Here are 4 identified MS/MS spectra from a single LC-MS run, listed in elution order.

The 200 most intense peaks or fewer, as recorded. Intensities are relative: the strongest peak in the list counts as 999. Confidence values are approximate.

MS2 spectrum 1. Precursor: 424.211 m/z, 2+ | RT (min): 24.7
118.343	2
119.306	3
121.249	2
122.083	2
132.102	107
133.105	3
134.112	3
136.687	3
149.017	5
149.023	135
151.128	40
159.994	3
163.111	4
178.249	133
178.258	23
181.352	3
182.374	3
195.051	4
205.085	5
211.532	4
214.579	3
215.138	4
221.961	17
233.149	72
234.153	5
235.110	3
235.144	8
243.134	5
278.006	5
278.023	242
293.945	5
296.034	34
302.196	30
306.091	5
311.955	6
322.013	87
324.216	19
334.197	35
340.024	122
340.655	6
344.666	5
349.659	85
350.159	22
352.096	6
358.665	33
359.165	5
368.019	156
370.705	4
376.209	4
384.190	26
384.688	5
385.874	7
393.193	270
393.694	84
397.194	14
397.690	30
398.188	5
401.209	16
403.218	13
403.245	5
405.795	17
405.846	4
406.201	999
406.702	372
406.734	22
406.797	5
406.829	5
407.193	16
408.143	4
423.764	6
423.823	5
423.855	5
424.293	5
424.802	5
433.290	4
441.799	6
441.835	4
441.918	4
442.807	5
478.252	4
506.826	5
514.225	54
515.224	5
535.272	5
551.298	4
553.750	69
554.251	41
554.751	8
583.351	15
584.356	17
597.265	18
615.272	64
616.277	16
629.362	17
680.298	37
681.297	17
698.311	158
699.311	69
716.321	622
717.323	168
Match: TPNGGSTTL (0.85)
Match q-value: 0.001
From protein: Negative regulator of P-body association (NBDY, A0A0U1RRE5)
Assignments:
ion	m/z
y1	132.102
y2	233.149
y3	334.197
y5	478.252
y6	535.272
b6	514.225
b7	615.272
b8	716.321
y2-H2O	215.138
y4-H2O	403.218
b7-H2O	597.265
b8-H2O	698.311
y1 isotope	133.105
y2 isotope	234.153
b6 isotope	515.224
b7 isotope	616.277
b8-H2O isotope	699.311
b8 isotope	717.323

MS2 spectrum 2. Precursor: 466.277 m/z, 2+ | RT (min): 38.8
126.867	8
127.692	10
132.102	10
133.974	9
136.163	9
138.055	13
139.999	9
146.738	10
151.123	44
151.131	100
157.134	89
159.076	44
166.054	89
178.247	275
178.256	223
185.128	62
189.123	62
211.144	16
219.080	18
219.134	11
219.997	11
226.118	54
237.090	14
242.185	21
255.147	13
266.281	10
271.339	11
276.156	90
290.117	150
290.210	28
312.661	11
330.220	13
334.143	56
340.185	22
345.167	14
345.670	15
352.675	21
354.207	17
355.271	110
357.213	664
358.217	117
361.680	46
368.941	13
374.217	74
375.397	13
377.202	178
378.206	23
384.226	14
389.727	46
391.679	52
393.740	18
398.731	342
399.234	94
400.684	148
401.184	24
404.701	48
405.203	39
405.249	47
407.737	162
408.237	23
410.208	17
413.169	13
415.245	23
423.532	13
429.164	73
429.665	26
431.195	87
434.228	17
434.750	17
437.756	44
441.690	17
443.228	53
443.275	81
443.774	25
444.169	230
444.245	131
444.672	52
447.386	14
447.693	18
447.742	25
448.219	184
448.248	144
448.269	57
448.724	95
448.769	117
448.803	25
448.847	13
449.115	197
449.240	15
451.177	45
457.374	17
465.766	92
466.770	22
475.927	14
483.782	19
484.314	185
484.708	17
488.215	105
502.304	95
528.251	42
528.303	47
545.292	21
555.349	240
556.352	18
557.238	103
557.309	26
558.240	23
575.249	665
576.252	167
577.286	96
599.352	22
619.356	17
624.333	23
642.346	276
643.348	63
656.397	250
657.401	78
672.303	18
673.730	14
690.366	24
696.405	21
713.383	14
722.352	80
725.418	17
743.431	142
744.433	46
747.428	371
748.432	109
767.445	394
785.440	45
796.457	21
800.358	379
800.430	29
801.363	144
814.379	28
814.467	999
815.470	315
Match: KLLEATSAV (0.99)
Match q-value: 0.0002
From protein: Renal cancer differentiation gene 1 protein (C4orf46, Q504U0)
Assignments:
ion	m/z
y2	189.123
y3	276.156
y4	377.202
y6	577.286
y7	690.366
b2	242.185
b3	355.271
b4	484.314
b5	555.349
b6	656.397
b7	743.431
b8	814.467
b8++	407.737
y8-H2O	785.440
b7-H2O	725.418
b8-H2O	796.457
b8-H2O++	398.731
y4 isotope	378.206
b8-H2O++ isotope	399.234
b8++ isotope	408.237
b5 isotope	556.352
b6 isotope	657.401
b7 isotope	744.433
b8 isotope	815.470
Likely co-fragmented peptide: IPPPPPPAM[+15.9949], 2+, precursor 466.75. Ions: y1 166.054, b2 211.144, y2 237.090, y3 334.143, b4 405.249, y4 431.195, b5 502.304, y5 528.251, b6 599.352, b7 696.405, y7 722.352, b8 767.445

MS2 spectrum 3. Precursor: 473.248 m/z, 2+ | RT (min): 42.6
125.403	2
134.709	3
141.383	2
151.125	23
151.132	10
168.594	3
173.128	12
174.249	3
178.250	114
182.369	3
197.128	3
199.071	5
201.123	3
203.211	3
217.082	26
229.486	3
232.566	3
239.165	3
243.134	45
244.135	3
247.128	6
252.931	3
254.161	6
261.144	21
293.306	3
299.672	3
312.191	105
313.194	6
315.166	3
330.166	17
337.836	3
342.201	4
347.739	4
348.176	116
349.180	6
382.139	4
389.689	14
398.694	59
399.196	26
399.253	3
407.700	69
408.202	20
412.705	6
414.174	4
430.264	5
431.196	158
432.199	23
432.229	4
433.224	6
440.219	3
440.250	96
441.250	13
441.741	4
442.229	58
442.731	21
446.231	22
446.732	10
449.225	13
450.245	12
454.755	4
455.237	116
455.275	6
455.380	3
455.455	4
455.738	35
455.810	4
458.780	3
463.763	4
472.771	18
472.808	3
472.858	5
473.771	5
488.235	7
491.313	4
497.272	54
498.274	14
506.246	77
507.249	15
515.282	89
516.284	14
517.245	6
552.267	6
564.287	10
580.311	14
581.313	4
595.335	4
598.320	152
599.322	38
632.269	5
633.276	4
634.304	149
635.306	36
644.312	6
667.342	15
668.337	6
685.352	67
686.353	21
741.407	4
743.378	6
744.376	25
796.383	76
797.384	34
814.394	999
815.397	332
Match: TPIQGTSEL (0.98)
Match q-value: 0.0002
From protein: Runt-related transcription factor 3 (RUNX3, Q13761)
Assignments:
ion	m/z
y2	261.144
y3	348.176
y4	449.225
y5	506.246
y6	634.304
b3	312.191
b4	440.250
b5	497.272
b6	598.320
b7	685.352
b8	814.394
y2-H2O	243.134
y3-H2O	330.166
y5-H2O	488.235
b6-H2O	580.311
b7-H2O	667.342
b8-H2O	796.383
internal SE-H2O	199.071
internal SE	217.082
y2-H2O isotope	244.135
b3 isotope	313.194
y3 isotope	349.180
b4 isotope	441.250
b5 isotope	498.274
y5 isotope	507.249
b6-H2O isotope	581.313
b6 isotope	599.322
y6 isotope	635.306
b7 isotope	686.353
b8-H2O isotope	797.384
b8 isotope	815.397

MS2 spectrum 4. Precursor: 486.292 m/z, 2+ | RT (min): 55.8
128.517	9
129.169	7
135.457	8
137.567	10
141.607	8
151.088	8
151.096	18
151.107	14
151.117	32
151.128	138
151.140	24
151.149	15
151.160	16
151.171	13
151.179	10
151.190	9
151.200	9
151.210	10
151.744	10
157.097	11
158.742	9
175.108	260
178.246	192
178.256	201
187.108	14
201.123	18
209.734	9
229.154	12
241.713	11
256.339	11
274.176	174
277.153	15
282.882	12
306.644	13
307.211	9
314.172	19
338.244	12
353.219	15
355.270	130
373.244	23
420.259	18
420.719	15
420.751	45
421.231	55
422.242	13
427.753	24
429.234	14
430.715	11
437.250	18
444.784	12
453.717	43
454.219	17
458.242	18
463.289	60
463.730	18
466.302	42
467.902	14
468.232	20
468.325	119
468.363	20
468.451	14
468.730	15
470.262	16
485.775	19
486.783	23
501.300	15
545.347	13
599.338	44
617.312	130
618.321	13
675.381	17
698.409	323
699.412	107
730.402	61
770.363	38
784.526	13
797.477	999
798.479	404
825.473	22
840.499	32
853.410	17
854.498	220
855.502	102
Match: KILEDVVGV (0.99)
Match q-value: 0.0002
From protein: Targeting protein for Xklp2 (TPX2, Q9ULW0)
Assignments:
ion	m/z
y2	175.108
y3	274.176
y4	373.244
y6	617.312
y7	730.402
b3	355.270
b5	599.338
b6	698.409
b7	797.477
b8	854.498
b8++	427.753
y2-H2O	157.097
y5-H2O	470.262
y8-H2O	825.473
b3-NH3	338.244
b4-H2O	466.302
internal DVV	314.172
y6 isotope	618.321
b6 isotope	699.412
b7 isotope	798.479
b8 isotope	855.502

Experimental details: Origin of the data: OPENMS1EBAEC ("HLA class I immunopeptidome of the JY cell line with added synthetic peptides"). Source species: Homo sapiens. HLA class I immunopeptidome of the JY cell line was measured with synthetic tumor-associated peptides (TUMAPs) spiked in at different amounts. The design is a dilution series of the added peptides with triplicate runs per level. HLA class I peptides from JY cells, spiked with synthetic peptides; DDA LC-MS/MS with precursor range 400-650 m/z. The sample: strain: JY cell line. These are peptides measured without any protease digest. Frag. method: CID.